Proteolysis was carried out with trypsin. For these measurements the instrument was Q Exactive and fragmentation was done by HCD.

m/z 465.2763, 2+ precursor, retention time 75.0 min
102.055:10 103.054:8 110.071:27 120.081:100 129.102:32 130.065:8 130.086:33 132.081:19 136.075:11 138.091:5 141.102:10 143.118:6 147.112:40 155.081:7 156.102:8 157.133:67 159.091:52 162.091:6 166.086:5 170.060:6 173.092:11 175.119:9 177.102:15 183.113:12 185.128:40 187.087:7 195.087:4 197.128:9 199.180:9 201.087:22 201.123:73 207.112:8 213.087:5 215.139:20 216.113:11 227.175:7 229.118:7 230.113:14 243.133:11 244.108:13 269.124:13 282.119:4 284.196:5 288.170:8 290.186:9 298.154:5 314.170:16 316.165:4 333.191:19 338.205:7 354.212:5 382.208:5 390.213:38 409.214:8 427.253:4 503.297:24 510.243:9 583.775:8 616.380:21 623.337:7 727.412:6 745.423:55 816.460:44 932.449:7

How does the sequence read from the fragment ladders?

Precursor neutral mass is 928.538 Da (m/z 465.2763, charge state 2+).

y-ion series, C-terminus onward, starting at 19.018 (water plus a proton):
y1 147.112: +128.094 = K
y2 333.191: +186.079 = W
y3 390.213: +57.022 = G
y4 503.297: +113.084 = L/I
y5 616.380: +113.083 = L/I
y6 745.423: +129.043 = E
y7 816.460: +71.037 = A
From the final y ion to the whole peptide (MH+): 113.09 = L/I

b ions in order from the N-terminus, measured from a proton (1.007):
b2 185.128: +184.121 = a gap consistent with A + L/I
b3 314.170: +129.042 = E
b4 427.253: +113.083 = L/I

Matched to LAELLGWK, 928.538 Da calc. The masses do not tell L from I, so that choice is not read from the ladders.

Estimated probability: 99%
Peaks accounted for:
imm E	102.055
y1-H2O	129.102
y1-NH3	130.086
y1	147.112
a2	157.133
imm W	159.091
int AE-CO	173.092
b2	185.128
int LL-CO	199.180
int AE	201.087
int EL-CO	215.139
int GW-CO	216.113
int LL	227.175
int EL	243.133
int GW	244.108
int LLG	284.196
b3	314.170
y2-NH3	316.165
y2	333.191
y3	390.213
b4	427.253
y4	503.297
y5	616.380
y6-H2O	727.412
y6	745.423
y7	816.460